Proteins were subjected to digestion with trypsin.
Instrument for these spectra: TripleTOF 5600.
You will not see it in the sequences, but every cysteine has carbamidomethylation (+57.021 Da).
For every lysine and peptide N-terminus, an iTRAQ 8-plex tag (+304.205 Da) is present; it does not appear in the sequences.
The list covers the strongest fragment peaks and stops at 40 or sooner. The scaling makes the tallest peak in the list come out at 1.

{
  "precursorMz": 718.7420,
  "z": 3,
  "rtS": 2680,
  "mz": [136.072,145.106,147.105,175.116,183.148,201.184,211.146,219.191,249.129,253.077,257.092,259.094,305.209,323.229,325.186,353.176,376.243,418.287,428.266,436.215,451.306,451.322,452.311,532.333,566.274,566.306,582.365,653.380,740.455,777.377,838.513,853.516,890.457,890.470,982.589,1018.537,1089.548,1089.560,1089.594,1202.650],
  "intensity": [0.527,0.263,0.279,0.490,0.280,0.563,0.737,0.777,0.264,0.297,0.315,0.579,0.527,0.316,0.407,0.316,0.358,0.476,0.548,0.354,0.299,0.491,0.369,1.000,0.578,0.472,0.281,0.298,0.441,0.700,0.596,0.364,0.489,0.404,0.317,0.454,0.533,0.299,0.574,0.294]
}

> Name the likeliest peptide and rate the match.
TCPNLQAIVLSAMK (99%)

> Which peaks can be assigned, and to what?
b(4) 777.377, y(1) 451.322, b(6) 1018.537, b(5) 890.470, y(5) 853.516, b(7) 1089.560, b(8) 1202.650, y(2) 582.365